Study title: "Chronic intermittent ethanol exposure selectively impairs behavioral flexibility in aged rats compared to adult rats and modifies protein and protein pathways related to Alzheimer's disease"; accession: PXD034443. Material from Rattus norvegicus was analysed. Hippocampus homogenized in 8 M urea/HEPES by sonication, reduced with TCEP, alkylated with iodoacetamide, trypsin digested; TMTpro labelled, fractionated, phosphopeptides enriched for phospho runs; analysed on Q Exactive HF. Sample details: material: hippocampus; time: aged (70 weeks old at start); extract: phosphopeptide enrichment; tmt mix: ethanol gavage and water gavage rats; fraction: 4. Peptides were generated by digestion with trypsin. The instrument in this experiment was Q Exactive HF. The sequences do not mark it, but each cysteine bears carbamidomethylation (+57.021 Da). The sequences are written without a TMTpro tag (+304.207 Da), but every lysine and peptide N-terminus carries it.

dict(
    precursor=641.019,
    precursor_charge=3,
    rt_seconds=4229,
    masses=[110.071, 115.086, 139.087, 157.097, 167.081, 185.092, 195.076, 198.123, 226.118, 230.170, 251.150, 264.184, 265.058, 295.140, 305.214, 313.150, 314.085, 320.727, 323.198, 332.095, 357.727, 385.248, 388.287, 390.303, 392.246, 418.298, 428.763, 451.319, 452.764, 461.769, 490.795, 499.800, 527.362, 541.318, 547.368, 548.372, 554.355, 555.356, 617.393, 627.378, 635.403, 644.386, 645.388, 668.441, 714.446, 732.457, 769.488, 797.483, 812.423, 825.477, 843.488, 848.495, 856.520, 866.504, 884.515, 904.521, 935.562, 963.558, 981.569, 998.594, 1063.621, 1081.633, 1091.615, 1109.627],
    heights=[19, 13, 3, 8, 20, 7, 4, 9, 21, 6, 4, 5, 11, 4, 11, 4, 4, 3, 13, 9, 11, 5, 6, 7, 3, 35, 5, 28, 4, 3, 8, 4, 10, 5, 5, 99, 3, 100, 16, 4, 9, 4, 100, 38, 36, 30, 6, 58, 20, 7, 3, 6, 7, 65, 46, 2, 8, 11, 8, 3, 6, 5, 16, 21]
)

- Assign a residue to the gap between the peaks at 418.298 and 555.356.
  Measured gap 137.058 versus residue mass 137.059: a match to histidine (H).

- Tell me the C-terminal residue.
  Lysine, i.e. K.

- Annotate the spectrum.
  555.356,b2
548.372,y2
866.504,b5-H2O
797.483,b4
884.515,b5
668.441,b3
714.446,y4-H3PO4
418.298,b1
451.319,y1
1109.627,b7
226.118,int(PQ)
812.423,y4
167.081,int(SP-H2O)
110.071,H immonium
1091.615,b7-H2O
617.393,y3-H3PO4
963.558,b6-H2O
305.214,intact tag
265.058,int(PS[+79.9663])
357.727,y4-H3PO4(2+)
527.362,a2
198.123,int(PQ-CO)
157.097,int(SP-CO)
981.569,b6
856.520,a5
185.092,int(SP)
390.303,a1
769.488,a4
1081.633,a7
295.140,int(SPQ-H2O)
251.150,int(HL)
313.150,int(SPQ)

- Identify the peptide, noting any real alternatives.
  LHLESPQPS[+79.9663]PK (confident, 99%)